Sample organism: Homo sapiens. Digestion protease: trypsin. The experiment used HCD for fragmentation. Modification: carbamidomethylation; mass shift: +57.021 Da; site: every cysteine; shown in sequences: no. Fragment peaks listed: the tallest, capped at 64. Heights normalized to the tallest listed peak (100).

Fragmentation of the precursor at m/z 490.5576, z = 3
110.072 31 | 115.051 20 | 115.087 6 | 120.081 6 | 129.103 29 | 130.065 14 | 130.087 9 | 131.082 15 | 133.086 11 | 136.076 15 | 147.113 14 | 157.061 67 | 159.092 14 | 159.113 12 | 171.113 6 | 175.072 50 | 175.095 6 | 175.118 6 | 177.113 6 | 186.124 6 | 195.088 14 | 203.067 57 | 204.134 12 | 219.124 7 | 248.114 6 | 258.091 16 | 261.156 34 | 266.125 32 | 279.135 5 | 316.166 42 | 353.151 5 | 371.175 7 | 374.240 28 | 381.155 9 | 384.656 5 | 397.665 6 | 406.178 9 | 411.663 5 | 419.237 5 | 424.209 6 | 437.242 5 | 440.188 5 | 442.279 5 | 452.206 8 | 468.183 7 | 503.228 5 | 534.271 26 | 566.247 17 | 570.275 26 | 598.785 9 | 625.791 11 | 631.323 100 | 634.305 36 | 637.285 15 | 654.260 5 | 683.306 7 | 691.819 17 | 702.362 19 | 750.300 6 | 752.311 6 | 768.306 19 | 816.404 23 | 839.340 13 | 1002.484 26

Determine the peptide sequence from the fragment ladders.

Since the precursor at m/z 490.5576 has charge 3+, its neutral mass is 1468.651 Da.

Reading the y ions from the C-terminus, with water plus a proton (19.018) as the start:
y1 147.113: +128.095 = K
y2 204.134: +57.021 = G
y3 261.156: +57.022 = G
y4 374.240: +113.084 = L/I
y5 534.271: +160.031 = C(+57.02)
y6 631.323: +97.052 = P
y7 702.362: +71.039 = A
y8 816.404: +114.042 = N
y9 1002.484: +186.080 = W
From the last y ion to the whole peptide (MH+): 467.17 = an open gap

b ions in order from the N-terminus, measured from a proton (1.007):
b2 203.067: +202.060 = a gap that may be A + M, or D + S (this step gives no order)
b 468.183: +265.116 = a gap that may be H + Q (this step gives no order)
b 654.260: +186.077 = W
b 768.306: +114.046 = N
b 839.340: +71.034 = A

Sequence with mass gaps: [gap 202.060][gap 265.116]WNAPCLGGK. L is written for L/I.

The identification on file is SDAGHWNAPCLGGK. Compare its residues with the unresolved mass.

- SD: calculated 202.059, observed 202.060
- AGH: calculated 265.117, observed 265.116
Calculated mass 1468.652 Da; observed 1468.651 Da.

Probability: 0.99
Explained peaks: 147.11 [y1], 204.13 [y2], 261.16 [y3], 131.08 [y3 2+], 374.24 [y4], 534.27 [y5], 631.32 [y6], 316.17 [y6 2+], 702.36 [y7], 816.40 [y8], 1002.48 [y9], 570.28 [y10 2+], 598.79 [y11 2+], 634.31 [y12 2+], 691.82 [y13 2+], 203.07 [b2], 468.18 [b5], 654.26 [b6], 768.31 [b7], 384.66 [b7 2+], 839.34 [b8], 129.10 [y1-H2O], 130.09 [y1-NH3], 186.12 [y2-H2O], 625.79 [y12-NH3 2+], 683.31 [y13-NH3 2+], 750.30 [b7-H2O], 411.66 [b8-NH3 2+], 175.07 [a2], 440.19 [a5], 115.05 [int(GG)], 171.11 [int(LG)], 195.09 [int(GH)], 258.09 [int(PC)], 266.13 [int(AGH)], 371.18 [int(PCL)], 381.16 [int(DAGH)], 452.21 [int(AGHW)], 110.07 [H immonium], 159.09 [W immonium]